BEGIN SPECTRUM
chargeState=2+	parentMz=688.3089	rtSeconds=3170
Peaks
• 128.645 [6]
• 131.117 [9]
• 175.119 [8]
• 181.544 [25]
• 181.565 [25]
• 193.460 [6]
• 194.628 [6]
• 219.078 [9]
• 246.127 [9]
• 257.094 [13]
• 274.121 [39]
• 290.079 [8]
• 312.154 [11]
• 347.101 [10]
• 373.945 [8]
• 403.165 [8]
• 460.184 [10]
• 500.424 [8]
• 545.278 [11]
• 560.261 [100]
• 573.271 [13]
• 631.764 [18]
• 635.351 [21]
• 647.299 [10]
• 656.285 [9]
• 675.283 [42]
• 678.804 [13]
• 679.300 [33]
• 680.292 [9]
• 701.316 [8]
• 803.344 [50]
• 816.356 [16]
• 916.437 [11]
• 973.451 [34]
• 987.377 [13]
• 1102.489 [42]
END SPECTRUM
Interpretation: LC(+57.02)EGLQDPQC(+57.02)R (firm)
Modified residues: carbamidomethylation on C2 and carbamidomethylation on C10
Calculated monoisotopic mass: 1374.6020 Da
Precursor mass error: +0.9 ppm
Cleavages seen: 8 of 10
Species: Mus musculus
Cleavage: one end was not made by the enzyme
Assigned peaks: 175.119 (y1) | 246.127 (a2) | 274.121 (b2) | 290.079 (C(+57.02)E internal) | 347.101 (C(+57.02)EG internal) | 403.165 (b3) | 460.184 (b4) | 545.278 (a5) | 560.261 (y4) | 573.271 (b5) | 631.764 (y10²⁺) | 675.283 (y5) | 679.300 (precursor-H2O²⁺) | 701.316 (b6) | 803.344 (y6) | 816.356 (b7) | 916.437 (y7) | 973.451 (y8) | 1102.489 (y9)

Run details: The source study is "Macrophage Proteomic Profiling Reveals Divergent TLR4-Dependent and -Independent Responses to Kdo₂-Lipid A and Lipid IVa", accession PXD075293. The specimen is from Mus musculus. Sample conditions: strain: immortalized bone-marrow-derived macrophages (iBMDM); material: cells; genotype: AOAH knockout; treatment: Pam3CSK4 priming then transfected Kdo2-lipid A (double stimulation); time: 6 h priming then 24 h transfection. The proteins were cleaved with trypsin. Fragmentation: HCD; instrument: LTQ Orbitrap Elite.